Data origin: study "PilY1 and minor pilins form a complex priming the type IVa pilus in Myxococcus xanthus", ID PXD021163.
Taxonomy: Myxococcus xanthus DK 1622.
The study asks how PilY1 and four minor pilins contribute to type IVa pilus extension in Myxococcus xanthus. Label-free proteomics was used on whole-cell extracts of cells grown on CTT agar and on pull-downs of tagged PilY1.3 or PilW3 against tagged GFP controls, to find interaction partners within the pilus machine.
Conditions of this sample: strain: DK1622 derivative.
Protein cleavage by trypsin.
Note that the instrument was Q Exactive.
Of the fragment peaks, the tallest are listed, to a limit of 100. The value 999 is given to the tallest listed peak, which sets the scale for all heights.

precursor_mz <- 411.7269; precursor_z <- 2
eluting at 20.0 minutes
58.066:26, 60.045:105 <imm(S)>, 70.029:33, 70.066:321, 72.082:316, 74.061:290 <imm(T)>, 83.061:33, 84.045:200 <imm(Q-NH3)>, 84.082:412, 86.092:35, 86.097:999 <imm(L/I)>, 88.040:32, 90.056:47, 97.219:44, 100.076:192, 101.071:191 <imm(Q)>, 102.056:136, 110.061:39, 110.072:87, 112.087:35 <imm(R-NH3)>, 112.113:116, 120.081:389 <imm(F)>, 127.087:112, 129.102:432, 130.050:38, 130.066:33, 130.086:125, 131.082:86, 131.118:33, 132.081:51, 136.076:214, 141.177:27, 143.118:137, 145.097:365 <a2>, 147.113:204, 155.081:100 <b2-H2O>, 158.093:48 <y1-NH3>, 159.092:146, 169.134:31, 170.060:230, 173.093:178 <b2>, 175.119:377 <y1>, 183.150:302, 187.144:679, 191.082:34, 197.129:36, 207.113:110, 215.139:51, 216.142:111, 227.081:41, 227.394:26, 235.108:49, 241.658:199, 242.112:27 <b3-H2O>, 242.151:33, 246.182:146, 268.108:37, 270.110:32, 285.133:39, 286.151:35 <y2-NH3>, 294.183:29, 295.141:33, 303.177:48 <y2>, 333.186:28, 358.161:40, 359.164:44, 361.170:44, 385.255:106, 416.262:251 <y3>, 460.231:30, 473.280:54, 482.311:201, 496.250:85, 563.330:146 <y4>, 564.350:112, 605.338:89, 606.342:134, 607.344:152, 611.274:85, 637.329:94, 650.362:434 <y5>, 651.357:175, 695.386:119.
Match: ATSFLQR
Probability correct: 99%
Molecular formula: C36H59N11O11
Intensity explained: 36%
Bonds covered: 5 of 6
Protein match: DUF192 domain-containing protein (MXAN_2045, Q1DAP9)
Position in protein: 21-27
Neutral mass: 821.439 Da
Order taken from the database: A1-T2